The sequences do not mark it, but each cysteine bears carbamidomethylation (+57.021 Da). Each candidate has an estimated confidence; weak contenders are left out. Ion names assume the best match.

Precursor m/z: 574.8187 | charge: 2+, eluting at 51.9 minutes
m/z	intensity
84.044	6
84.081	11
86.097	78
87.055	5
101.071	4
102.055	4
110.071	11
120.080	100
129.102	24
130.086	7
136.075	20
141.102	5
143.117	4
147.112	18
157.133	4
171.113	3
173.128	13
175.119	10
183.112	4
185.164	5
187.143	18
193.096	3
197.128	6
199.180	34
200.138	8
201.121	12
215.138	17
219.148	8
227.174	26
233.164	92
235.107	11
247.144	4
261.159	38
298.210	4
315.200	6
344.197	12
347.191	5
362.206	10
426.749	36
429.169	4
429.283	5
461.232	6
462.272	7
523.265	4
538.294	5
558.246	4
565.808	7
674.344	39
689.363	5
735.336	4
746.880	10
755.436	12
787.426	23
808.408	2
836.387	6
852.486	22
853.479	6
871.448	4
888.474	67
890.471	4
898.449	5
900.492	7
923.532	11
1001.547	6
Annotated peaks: {"imm(E-H2O)": 84.044, "imm(K-NH3)": 84.081, "imm(L/I)": 86.097, "imm(N)": 87.055, "imm(E)": 102.055, "imm(F)": 120.080, "y1-H2O": 129.102, "y1-NH3": 130.086, "y1": 147.112, "int LT-CO": 187.143, "int LT-H2O": 197.128, "int LT": 215.138, "a2": 233.164, "b2": 261.159, "b3-H2O": 344.197, "y3": 347.191, "b3": 362.206, "int NNAE": 429.169, "y4": 461.232, "y5-NH3": 558.246, "precursor-H2O^2+": 565.808, "y6": 674.344, "y7": 787.426, "y8-NH3": 871.448, "y8": 888.474}
Likeliest peptide: FLTLVNNAEK
Posterior probability: 0.99
Molecular formula: C52H85N13O16 | Intensity explained: 63% | Cleavages seen: 6 of 9 | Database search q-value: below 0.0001

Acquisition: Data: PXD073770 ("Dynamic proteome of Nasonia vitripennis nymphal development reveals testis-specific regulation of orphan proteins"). Organism: Nasonia vitripennis. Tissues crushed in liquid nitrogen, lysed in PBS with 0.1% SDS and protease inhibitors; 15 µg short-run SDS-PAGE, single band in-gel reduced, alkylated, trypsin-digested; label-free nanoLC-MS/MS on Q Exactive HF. Digestion of the proteins employed trypsin. MS instrument: Q Exactive HF.